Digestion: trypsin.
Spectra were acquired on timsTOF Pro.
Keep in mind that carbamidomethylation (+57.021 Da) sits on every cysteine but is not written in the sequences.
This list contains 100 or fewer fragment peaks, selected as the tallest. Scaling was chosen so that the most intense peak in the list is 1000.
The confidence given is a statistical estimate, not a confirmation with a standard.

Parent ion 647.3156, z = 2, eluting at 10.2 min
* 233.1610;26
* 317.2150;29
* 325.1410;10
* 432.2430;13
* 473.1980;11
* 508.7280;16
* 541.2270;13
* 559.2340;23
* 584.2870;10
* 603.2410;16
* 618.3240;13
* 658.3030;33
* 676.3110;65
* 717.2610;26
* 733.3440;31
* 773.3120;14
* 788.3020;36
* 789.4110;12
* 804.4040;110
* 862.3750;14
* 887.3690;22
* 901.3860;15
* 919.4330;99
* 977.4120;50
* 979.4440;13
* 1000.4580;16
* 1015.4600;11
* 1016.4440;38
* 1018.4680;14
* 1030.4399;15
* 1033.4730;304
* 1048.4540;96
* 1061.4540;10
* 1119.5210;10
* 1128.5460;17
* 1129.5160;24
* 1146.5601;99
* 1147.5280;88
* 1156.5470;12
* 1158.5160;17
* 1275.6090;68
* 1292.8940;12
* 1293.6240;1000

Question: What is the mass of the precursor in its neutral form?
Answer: Neutral mass = 2 × (m/z − 1.00728) = 1292.617 Da.

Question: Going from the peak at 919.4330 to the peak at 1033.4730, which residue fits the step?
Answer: Gap of 114.0400 observed, consistent with residue mass 114.0429 for asparagine (N).

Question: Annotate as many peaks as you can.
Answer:
  317.2150 y3 +AVK
  432.2430 y4 +D
  676.3110 y6 +DE
  804.4040 y7 +K
  919.4330 y8 +D
  1033.4730 y9 +N
  1146.5601 y10 +L
  618.3240 b5
  733.3440 b6 +D
  977.4120 b8 +ED
  1048.4540 b9 +A
  1147.5280 b10 +V
  658.3030 y6-H2O
  1015.4600 y9-H2O
  1016.4440 y9-NH3
  508.7280 y9-NH3(2+)
  1128.5460 y10-H2O
  473.1980 b4-NH3
  1030.4399 b9-H2O
  1129.5160 b10-H2O
  233.1610 a2
  1119.5210 a10
  1293.6240 prec

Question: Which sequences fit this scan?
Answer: FLNDKDEDAVK (0.99)

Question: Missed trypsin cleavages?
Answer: 1 skipped, after K5.